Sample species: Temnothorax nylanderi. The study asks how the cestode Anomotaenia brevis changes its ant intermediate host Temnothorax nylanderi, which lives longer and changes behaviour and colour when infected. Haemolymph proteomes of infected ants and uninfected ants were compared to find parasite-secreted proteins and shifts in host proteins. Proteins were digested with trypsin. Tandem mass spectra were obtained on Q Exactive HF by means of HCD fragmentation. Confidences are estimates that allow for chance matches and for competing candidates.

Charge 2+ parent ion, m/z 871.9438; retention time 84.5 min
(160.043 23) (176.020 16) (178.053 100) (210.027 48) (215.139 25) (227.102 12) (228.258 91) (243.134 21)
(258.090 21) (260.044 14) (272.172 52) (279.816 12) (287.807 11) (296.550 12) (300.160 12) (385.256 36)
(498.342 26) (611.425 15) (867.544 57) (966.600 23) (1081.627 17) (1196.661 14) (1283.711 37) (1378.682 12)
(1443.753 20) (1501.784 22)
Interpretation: LEGC(+57.02)SDDVNAAIIIPR (prob. 99%)
Theoretical neutral mass: 1741.8669 Da | Bonds covered: 11 of 15 | Observed mass: 1741.873 Da | Order not fixed by the main ion series: L1-E2, N9-A11, P15-R16
Ions assigned:
  215.139 a(2)
  243.134 b(2)
  272.172 y(2)
  300.160 b(3)
  385.256 y(3)
  498.342 y(4)
  611.425 y(5)
  867.544 y(8)
  966.600 y(9)
  1081.627 y(10)
  1196.661 y(11)
  1283.711 y(12)
  1443.753 y(13)